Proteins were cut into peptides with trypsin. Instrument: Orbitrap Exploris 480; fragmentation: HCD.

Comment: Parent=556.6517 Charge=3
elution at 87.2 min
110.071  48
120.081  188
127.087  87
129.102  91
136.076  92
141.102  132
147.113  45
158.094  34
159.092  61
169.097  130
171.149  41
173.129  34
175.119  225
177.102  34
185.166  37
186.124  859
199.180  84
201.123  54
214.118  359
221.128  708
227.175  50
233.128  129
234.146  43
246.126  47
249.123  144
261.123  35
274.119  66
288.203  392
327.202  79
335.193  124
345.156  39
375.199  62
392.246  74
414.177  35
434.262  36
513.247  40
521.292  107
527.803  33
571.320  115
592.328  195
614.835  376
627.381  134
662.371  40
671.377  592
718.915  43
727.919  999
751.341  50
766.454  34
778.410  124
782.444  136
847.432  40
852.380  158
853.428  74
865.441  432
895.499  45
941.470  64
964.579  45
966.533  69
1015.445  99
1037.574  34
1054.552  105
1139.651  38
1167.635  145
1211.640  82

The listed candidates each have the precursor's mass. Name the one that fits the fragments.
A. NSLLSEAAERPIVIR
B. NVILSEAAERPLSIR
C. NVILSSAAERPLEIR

The answer is C, NVILSSAAERPLEIR.

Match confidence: confident, 99%
Explained peaks: 158.094 y1-NH3, 173.129 internal-LS-CO, 175.119 y1, 186.124 a2, 199.180 internal-IL-CO, 201.123 internal-LS, 214.118 b2, 227.175 internal-IL, 288.203 y2, 327.202 b3, 392.246 y6^2, 521.292 b10^2, 527.803 y9^2, 571.320 y10^2, 614.835 y11^2, 627.381 y5, 662.371 y12-H2O^2, 671.377 y12^2, 718.915 y13-H2O^2, 727.919 y13^2, 766.454 y6-NH3, 895.499 y7-NH3, 966.533 y8-NH3, 1037.574 y9-NH3, 1211.640 y11-NH3
Probably mixed in: TFSWASVTSK, charge 2, m/z 557.28; its peaks: 147.113 y1, 234.146 y2, 249.123 b2, 335.193 y3, 434.262 y4, 592.328 y6, 778.410 y7, 865.441 y8